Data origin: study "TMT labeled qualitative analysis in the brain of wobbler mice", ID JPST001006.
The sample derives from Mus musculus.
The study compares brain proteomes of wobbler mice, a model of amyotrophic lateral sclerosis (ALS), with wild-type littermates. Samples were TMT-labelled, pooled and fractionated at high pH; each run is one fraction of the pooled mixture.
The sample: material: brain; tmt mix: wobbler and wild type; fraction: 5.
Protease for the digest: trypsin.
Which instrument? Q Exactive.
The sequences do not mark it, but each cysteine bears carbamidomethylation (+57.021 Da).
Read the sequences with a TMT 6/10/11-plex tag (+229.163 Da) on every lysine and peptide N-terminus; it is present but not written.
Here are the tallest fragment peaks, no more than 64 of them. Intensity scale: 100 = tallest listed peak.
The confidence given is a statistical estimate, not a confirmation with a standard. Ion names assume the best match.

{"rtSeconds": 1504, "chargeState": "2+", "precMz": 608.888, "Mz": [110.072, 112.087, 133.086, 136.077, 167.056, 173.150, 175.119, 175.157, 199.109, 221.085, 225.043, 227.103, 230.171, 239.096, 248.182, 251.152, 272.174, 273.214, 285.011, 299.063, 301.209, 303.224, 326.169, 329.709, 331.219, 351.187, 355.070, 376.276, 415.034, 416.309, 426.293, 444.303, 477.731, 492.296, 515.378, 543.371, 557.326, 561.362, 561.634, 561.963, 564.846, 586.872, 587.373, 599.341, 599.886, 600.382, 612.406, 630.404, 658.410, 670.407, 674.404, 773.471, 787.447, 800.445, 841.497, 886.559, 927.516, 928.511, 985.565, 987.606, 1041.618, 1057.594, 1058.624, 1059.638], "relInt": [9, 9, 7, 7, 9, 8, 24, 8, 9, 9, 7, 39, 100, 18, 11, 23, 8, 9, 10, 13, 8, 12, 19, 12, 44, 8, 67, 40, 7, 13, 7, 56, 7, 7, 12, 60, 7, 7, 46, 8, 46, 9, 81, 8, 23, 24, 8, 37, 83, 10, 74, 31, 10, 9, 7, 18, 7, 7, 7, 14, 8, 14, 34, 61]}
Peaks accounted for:
| m/z | ion |
|---|---|
| 376.276 | y1 +K |
| 587.373 | y3 +PN |
| 674.404 | y4 +S |
| 773.471 | y5 +V |
| 886.559 | y6 +L |
| 331.219 | b1 +T |
| 444.303 | b2 +L |
| 543.371 | b3 +V |
| 630.404 | b4 +S |
| 841.497 | b6 +PN |
| 426.293 | b2-H2O |
| 303.224 | a1 |
| 416.309 | a2 |
| 515.378 | a3 |
| 599.886 | p-H2O^2+ |
| 230.171 | tag ion |
| 600.382 | p-H2O^2+ 13C |
Rank 1: TLVSPNK
Match confidence: highly likely, 95%
Modifications: only the fixed ones
Chemical formula: C49[13C]8H99N11[15N]2O15
Share of listed intensity explained: 45%
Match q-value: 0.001
Observed mass: 1215.761 Da
Order taken from the database: P5-N6